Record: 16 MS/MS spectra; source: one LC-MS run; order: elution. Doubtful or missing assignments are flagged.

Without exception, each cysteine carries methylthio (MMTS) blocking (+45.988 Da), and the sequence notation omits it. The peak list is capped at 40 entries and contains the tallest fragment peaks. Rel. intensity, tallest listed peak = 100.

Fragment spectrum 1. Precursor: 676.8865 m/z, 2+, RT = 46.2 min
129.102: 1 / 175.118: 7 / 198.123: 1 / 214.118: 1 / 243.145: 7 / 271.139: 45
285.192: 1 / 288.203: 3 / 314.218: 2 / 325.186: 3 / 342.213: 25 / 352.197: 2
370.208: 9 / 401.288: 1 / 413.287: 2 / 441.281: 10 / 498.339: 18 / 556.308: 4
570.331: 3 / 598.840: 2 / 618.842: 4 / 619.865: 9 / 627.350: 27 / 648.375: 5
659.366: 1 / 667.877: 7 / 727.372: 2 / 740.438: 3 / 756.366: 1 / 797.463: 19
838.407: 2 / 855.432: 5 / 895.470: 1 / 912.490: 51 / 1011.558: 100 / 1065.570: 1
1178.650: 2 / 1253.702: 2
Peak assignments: 175.12 y1, 288.20 y2, 314.22 a2, 325.19 b2-17, 342.21 b2, 401.29 y3, 413.29 a3, 441.28 b3, 498.34 y4, 556.31 b4, 618.84 y10-17^2+, 627.35 y10^2+, 667.88 p-18^2+, 727.37 b6, 740.44 y6, 797.46 y7, 838.41 b7-17, 855.43 b7, 895.47 y8-17, 912.49 y8, 1011.56 y9, 1065.57 b9, 1178.65 b10, 1253.70 y10
Candidate: VK[GG]VDGNQPLIR
Match probability: 0.25

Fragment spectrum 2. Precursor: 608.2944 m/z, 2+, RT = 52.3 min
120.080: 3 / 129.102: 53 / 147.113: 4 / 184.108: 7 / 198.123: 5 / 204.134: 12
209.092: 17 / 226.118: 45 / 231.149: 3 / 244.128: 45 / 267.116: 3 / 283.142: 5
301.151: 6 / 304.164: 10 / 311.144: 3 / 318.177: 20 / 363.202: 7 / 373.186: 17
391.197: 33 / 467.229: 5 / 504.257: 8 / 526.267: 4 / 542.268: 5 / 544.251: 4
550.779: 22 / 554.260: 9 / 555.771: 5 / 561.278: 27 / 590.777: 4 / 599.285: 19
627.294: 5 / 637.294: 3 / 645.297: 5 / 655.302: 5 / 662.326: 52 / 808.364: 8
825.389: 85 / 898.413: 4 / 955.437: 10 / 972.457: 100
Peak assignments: no ion series assigned
Candidate: no peptide assigned

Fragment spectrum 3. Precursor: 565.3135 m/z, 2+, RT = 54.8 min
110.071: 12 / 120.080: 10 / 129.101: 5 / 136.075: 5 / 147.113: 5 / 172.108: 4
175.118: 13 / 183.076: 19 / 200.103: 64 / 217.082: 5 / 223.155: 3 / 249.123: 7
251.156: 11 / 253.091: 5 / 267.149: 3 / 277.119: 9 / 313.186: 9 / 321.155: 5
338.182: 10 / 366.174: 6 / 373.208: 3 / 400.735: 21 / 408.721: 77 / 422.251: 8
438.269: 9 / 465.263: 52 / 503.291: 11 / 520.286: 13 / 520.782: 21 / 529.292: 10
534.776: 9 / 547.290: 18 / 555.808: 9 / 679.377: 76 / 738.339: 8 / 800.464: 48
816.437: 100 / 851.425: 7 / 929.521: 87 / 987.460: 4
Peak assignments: 110.07 H immonium, 136.08 Y immonium, 172.11 a2, 175.12 y1, 183.08 b2-17, 200.10 b2, 253.09 internal-HD, 313.19 b3, 321.16 y2-17, 338.18 y2, 366.17 internal-LHD, 408.72 y6^2+, 465.26 y7^2+, 520.29 y8-18^2+, 520.78 y8-17^2+, 529.29 y8^2+, 555.81 p-18^2+, 679.38 y5, 816.44 y6, 929.52 y7
Candidate: AQLHDLIYR via the M+1 peak
Match probability: 0.50
Could also be: AQLHDLLYR via the M+1 peak [0.50]

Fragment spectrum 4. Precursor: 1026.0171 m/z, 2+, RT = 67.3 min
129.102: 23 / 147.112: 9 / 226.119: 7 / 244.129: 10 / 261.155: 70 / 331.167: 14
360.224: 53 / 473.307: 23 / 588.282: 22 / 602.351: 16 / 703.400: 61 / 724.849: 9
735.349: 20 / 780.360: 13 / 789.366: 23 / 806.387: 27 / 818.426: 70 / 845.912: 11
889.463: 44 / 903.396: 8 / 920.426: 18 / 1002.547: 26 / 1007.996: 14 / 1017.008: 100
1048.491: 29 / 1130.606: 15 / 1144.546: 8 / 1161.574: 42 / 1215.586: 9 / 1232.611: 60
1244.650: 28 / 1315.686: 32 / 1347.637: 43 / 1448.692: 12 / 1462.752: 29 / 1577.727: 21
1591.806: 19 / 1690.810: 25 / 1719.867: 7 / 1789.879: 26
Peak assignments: 129.10 y1-18, 147.11 y1, 244.13 y2-17, 261.16 y2, 602.35 y5, 703.40 y6, 724.85 b13^2+, 1017.01 p-17^2+, 1347.64 b12, 1448.69 b13, 1789.88 b16
Candidate: RIDFASNEITEATIDINK via the M+1 peak
Match probability: 0.35
Could also be: SQSTTKSGNSGQTAIEIVNK via the M+1 peak [0.20]

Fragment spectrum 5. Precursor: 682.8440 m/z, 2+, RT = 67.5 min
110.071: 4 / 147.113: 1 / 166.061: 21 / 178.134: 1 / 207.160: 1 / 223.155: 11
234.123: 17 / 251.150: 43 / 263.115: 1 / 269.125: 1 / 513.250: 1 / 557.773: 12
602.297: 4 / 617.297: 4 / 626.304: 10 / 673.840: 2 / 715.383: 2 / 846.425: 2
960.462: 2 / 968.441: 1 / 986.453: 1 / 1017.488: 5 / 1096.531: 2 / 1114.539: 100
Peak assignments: 110.07 H immonium, 147.11 y1, 223.16 a2, 251.15 b2, 269.13 internal-PGN, 513.25 internal-PGNML, 557.77 y11^2+, 602.30 y6, 626.30 y12^2+, 673.84 p-18^2+, 715.38 y7, 846.43 y8, 960.46 y9, 1017.49 y10, 1114.54 y11
Candidate: IHPGNMLMGN[Ammonia-loss]GLK
Match probability: 0.70

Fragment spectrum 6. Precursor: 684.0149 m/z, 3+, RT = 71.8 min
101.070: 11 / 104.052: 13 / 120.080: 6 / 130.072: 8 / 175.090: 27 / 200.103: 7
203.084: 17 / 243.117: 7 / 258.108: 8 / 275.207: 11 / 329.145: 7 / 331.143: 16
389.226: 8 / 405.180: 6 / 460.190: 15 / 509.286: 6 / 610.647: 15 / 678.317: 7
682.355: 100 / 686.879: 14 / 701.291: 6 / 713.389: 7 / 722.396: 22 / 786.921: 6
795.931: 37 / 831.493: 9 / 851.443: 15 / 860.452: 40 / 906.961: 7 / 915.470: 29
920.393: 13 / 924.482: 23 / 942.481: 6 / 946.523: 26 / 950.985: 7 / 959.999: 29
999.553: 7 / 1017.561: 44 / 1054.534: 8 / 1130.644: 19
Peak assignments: 101.07 Q immonium, 104.05 M immonium, 120.08 F immonium, 175.09 a2, 200.10 internal-AQ, 203.08 b2, 258.11 internal-QE, 275.21 y2, 329.15 internal-AQE, 331.14 b3, 405.18 internal-QEF, 460.19 b4, 509.29 y9^2+, 686.88 y12^2+, 713.39 y13-18^2+, 722.40 y13^2+, 786.92 y14-18^2+, 795.93 y14^2+, 831.49 y7, 851.44 y15-18^2+, 860.45 y15^2+, 915.47 y16-18^2+, 920.39 b8, 924.48 y16^2+, 946.52 y8, 950.99 y17-18^2+, 960.00 y17^2+, 999.55 y9-18, 1017.56 y9, 1130.64 y10
Candidate: MAQEFANQLAN[Deamidated]TEIVNKK
Match probability: 0.95
Elemental formula: C88H144N24O30S
Bonds covered: 11 of 17
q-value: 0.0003

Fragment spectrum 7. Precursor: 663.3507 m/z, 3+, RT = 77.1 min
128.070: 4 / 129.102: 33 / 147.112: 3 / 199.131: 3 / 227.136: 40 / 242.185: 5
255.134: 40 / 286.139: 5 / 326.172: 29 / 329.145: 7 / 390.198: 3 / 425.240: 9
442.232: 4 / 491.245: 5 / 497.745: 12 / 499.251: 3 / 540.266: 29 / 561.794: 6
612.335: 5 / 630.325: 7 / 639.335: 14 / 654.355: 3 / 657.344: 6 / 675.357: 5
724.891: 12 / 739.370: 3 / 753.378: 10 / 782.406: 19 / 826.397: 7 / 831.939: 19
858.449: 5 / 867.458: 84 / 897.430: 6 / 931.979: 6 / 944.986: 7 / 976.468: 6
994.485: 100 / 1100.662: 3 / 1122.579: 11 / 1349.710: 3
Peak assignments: 129.10 y1-18, 147.11 y1, 227.14 a2, 242.19 internal-LK, 255.13 b2, 286.14 internal-AVD, 326.17 b3, 329.15 internal-DVN, 390.20 y3, 425.24 b4, 442.23 internal-DVNL, 491.25 y4, 497.75 y9^2+, 540.27 b5, 561.79 y10^2+, 639.34 b6, 657.34 p-18^3+, 675.36 y12^2+, 724.89 y13^2+, 753.38 b7, 782.41 y14^2+, 826.40 y7, 831.94 y15^2+, 858.45 y16-18^2+, 867.46 y16^2+, 897.43 y8, 931.98 y17^2+, 976.47 y9-18, 994.49 y9, 1122.58 y10, 1349.71 y12
Candidate: [Delta:H(2)C(2)]-VEAVDVNLKPASTFTNEK
Match probability: 0.85
Bonds covered: 14 of 17
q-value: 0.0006

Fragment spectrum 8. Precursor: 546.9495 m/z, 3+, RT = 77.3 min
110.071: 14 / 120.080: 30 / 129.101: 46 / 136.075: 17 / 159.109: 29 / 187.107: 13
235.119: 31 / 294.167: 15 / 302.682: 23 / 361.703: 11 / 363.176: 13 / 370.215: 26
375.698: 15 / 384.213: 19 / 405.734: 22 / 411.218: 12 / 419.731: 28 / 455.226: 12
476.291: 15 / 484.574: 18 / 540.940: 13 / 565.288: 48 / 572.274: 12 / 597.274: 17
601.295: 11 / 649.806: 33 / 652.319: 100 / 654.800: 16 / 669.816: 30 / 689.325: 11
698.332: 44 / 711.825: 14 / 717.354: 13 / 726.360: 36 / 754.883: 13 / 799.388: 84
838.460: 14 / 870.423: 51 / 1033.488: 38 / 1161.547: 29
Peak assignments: 110.07 H immonium, 120.08 F immonium, 136.08 Y immonium, 235.12 internal-PH, 294.17 b5-17^2+, 302.68 b5^2+, 363.18 internal-PHQ, 375.70 b6-17^2+, 384.21 b6^2+, 411.22 b7-17^2+, 419.73 b7^2+, 565.29 y4, 572.27 y9-18^2+, 597.27 internal-PHQYA, 649.81 y10^2+, 652.32 y5, 689.33 y11-18^2+, 698.33 y11^2+, 799.39 y6, 838.46 b7, 870.42 y7, 1033.49 y8, 1161.55 y9
Candidate: KLPHQYAFSGWFR via the M+2 peak
Match probability: 0.90
Elemental formula: C80H109N21O17
Bonds covered: 8 of 12
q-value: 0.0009

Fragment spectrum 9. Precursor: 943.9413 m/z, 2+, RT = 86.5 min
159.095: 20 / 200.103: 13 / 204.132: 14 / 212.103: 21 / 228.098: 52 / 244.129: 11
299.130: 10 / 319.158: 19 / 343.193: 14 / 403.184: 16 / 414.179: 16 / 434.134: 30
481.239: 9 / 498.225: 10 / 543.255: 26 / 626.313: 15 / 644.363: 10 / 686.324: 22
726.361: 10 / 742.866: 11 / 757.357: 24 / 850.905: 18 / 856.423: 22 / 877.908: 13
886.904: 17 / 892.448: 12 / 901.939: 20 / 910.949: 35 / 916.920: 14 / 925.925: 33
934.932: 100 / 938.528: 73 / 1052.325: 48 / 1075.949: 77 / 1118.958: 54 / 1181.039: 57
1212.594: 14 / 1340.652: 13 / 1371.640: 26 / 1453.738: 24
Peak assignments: 212.10 b2, 244.13 y2-17, 626.31 y5, 757.36 y6, 856.42 y7, 1212.59 y10, 1340.65 y11, 1453.74 y12
Candidate: NPACIQDQIVMTTYNK via the M+2 peak
Match probability: 0.90
Elemental formula: C79H129N21O26S3
Bonds covered: 7 of 15
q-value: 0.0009

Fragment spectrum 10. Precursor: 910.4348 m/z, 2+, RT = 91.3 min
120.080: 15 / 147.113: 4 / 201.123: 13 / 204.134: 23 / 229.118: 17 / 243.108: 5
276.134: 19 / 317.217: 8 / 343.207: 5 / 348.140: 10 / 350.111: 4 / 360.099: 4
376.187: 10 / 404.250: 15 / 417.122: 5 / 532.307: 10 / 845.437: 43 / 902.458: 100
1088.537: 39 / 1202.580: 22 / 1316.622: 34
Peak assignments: no ion series assigned
Candidate: unidentified

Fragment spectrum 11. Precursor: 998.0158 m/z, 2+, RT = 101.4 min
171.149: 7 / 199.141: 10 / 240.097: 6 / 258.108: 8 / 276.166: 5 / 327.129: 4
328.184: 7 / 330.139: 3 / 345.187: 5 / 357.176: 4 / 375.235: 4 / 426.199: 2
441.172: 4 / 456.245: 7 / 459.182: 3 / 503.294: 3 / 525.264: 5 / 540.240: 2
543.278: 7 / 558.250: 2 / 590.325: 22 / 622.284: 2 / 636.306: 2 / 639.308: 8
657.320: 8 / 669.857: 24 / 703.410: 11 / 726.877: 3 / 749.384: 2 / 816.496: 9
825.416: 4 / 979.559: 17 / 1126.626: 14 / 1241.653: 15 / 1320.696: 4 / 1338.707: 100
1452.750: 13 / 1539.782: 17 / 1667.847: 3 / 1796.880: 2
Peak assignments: 171.15 a2, 240.10 internal-EQ-18, 258.11 internal-EQ, 276.17 y2, 327.13 internal-NPN[Deamidated], 328.18 b3, 330.14 internal-QSN, 357.18 internal-VEQ, 375.24 y3, 456.25 b4, 459.18 internal-EQSN, 503.29 y4, 525.26 b5-18, 543.28 b5, 590.33 y5, 636.31 internal-PN[Deamidated]FYL, 639.31 b6-18, 657.32 b6, 669.86 y11^2+, 703.41 y6, 726.88 y12^2+, 749.38 internal-PN[Deamidated]FYLI, 816.50 y7, 825.42 y14-18^2+, 979.56 y8, 1126.63 y9, 1241.65 y10, 1320.70 y11-18, 1338.71 y11, 1452.75 y12, 1539.78 y13, 1667.85 y14, 1796.88 y15
Candidate: VVEQSNPN[Deamidated]FYLISQVTR
Match probability: 0.99
Elemental formula: C89H139N23O29
Bonds covered: 14 of 16
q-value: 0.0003

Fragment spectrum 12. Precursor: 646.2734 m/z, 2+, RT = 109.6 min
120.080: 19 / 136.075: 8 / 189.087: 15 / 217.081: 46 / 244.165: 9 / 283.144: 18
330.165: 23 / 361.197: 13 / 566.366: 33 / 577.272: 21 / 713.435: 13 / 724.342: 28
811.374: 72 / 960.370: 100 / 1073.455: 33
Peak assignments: 120.08 F immonium, 189.09 a2, 217.08 b2, 330.17 b3, 361.20 y2, 577.27 y4, 724.34 y5, 811.37 y6, 960.37 y7, 1073.46 y8
Candidate: TDLCSFSEWR via the M+2 peak
Match probability: 0.99
Elemental formula: C55H80N14O18S2
Bonds covered: 6 of 9
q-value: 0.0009

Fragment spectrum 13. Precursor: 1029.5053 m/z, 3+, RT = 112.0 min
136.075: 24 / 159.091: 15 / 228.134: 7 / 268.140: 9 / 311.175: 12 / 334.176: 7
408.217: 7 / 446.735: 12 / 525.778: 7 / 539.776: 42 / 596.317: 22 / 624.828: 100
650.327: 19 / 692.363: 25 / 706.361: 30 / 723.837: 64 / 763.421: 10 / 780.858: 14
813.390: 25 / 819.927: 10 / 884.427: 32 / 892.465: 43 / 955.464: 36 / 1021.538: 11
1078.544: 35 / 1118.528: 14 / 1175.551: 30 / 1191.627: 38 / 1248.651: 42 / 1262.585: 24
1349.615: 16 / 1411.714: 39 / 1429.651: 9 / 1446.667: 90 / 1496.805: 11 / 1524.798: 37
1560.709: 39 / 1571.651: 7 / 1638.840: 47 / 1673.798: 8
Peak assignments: no ion series assigned
Candidate: no reliable match

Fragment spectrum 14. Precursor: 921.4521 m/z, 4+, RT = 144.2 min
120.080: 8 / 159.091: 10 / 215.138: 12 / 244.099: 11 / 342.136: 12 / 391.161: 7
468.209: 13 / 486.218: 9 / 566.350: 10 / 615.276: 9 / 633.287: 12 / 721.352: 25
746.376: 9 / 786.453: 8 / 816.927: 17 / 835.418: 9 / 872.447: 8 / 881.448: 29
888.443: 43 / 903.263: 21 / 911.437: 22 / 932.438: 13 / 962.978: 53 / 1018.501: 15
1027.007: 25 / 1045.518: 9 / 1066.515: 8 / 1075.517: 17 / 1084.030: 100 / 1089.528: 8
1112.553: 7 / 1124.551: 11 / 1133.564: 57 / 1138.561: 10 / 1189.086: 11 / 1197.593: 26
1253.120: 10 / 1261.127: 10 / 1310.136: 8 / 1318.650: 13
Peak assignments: 120.08 F immonium, 215.14 a2, 391.16 internal-NEF, 468.21 b4-18, 486.22 b4, 615.28 b5-18, 633.29 b5, 746.38 b6, 816.93 y14^2+, 872.45 y15-18^2+, 881.45 y15^2+, 932.44 b8, 962.98 y16^2+, 1018.50 y17-17^2+, 1027.01 y17^2+, 1045.52 b9, 1075.52 y18-17^2+, 1084.03 y18^2+, 1124.55 y19-18^2+, 1133.56 y19^2+, 1189.09 y20-17^2+, 1197.59 y20^2+, 1253.12 y21-17^2+, 1310.14 y22-17^2+, 1318.65 y22^2+
Candidate: ELNEFIDALNQQVNQYESSQQEIKDEIQSLK via the M+2 peak
Match probability: 0.70
Could also be: ELNEFIDALN[Deamidated]QQVNQYESSQQEIKDEIQSLK via the M+1 peak [0.15]

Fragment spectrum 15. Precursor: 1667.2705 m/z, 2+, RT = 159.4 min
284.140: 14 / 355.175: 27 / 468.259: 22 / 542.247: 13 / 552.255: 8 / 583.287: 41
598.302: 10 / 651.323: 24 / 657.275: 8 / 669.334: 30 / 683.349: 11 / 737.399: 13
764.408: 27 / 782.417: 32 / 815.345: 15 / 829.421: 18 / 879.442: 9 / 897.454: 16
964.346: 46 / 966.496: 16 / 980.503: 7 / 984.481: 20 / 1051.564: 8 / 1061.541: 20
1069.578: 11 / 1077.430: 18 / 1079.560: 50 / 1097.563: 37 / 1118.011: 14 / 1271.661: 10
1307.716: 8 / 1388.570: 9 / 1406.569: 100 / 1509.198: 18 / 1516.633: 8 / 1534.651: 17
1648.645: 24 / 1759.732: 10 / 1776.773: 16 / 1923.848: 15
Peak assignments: 284.14 internal-PW, 355.18 internal-PWA, 468.26 internal-PWAI, 542.25 y4, 583.29 internal-PWAID, 598.30 b6, 651.32 b7-18, 657.28 y5, 669.33 b7, 764.41 b8-18, 782.42 b8, 815.35 y7, 879.44 b9-18, 897.45 b9, 964.35 y8, 984.48 b10, 1069.58 a11, 1077.43 y9, 1079.56 b11-18, 1097.56 b11, 1118.01 y19^2+, 1307.72 b13, 1388.57 y12-18, 1406.57 y12, 1509.20 y26^2+, 1516.63 y13-18, 1534.65 y13, 1648.65 y14, 1759.73 y15-17
Candidate: VGGTPWAIDSLPLTFQNQPTMICGTDCFVK via the M+2 peak
Match probability: 0.99
Elemental formula: C147H227N35O43S5
Bonds covered: 16 of 29
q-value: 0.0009

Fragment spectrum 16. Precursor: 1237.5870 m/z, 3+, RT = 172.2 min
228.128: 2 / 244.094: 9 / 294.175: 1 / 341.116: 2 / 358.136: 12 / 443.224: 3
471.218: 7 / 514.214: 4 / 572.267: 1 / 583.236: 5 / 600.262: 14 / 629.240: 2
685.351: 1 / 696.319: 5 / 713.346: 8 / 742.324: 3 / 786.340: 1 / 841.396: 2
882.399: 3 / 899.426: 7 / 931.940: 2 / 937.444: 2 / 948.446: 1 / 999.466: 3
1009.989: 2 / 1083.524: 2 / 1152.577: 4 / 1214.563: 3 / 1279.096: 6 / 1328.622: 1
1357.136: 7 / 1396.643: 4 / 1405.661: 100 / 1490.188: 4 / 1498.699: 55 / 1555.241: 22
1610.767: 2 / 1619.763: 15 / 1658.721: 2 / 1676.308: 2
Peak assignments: 244.09 b2, 358.14 b3, 443.22 a4, 471.22 b4, 514.21 y4, 572.27 a5, 583.24 b5-17, 600.26 b5, 629.24 y5, 685.35 a6, 696.32 b6-17, 713.35 b6, 742.32 y6, 841.40 y7, 882.40 b7-17, 899.43 b7, 931.94 y18^2+, 937.44 y8-17, 1009.99 y19^2+, 1083.52 y20^2+, 1152.58 b10, 1214.56 y22^2+, 1279.10 b23^2+, 1328.62 y24^2+, 1357.14 y25^2+, 1396.64 y26-18^2+, 1405.66 y26^2+, 1490.19 y27-17^2+, 1498.70 y27^2+, 1555.24 y28^2+, 1610.77 y29-18^2+, 1619.76 y29^2+, 1676.31 y30^2+
Candidate: DQNLEIWPGVECIFRPGEGGAQNPTLVIDCAFK via the M+2 peak
Match probability: 0.99
Elemental formula: C163H250N42O49S4
Bonds covered: 18 of 32
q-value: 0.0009

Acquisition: Digestion was done with trypsin. The measurements were made on LTQ Orbitrap Elite.